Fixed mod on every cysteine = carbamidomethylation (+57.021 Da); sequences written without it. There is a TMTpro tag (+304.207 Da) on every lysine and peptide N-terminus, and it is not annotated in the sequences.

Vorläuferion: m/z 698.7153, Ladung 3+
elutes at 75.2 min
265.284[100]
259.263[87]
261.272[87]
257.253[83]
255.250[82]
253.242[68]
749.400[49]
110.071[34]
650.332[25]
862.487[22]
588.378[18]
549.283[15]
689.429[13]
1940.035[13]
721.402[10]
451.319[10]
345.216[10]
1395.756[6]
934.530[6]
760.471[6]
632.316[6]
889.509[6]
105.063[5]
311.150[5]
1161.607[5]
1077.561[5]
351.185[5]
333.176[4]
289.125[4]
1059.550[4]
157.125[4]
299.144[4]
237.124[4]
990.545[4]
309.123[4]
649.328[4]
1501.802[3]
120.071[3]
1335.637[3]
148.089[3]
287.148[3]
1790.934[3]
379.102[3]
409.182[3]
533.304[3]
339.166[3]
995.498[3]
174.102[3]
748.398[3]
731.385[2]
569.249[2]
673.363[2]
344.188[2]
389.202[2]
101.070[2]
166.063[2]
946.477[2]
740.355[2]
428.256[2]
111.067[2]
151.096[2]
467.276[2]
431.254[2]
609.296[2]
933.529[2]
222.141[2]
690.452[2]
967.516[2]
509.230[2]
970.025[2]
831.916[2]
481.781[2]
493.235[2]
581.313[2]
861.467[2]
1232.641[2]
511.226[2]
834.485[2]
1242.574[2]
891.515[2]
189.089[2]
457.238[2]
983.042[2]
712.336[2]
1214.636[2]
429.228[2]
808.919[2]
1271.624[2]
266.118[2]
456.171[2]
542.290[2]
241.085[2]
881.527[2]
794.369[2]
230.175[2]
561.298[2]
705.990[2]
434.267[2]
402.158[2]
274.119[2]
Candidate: EDTVLAGSQEATHK (0.99)
Modified residues: only the fixed ones
Molecular formula: C77[13C]14H150N20[15N]4O31
Calculated mass: 2093.1250 Da
Matched intensity: 27%
Cleavages seen: 12 of 13
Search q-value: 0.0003
Protein match: NOC4 like (Noc4l, A0A8C2QD60)
Position in protein: 74-87
Organism: Cricetulus griseus
Observed mass: 2093.124 Da
Order taken from the database: E1-D2
Explained peaks:
y1 +K: 451.319
y2 +H: 588.378
y3 +T: 689.429
y3++: 345.216
y4 +A: 760.471
y5 +E: 889.509
y8 +GSQ: 1161.607
y8++: 581.313
y9 +A: 1232.641
y10++ +L: 673.363
b2 +ED: 549.283
b3 +T: 650.332
b4 +V: 749.400
b5 +L: 862.487
b6 +A: 933.529
b7 +G: 990.545
b8 +S: 1077.561
y9-H2O: 1214.636
b3-H2O: 632.316
b4-H2O: 731.385
b8-H2O: 1059.550
a4: 721.402
a5: 834.485
immonium Q: 101.070
immonium H: 110.071

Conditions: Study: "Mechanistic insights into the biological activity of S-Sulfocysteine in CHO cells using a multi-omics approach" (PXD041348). The specimen is from Cricetulus griseus. Experimental condition: run type: fraction series; strain: CHO-K1 GS; material: cells; extract: tryptic peptides, high pH reversed-phase fraction; fraction: fraction 1. enzyme=trypsin. Mass spectrometer used: timsTOF Pro.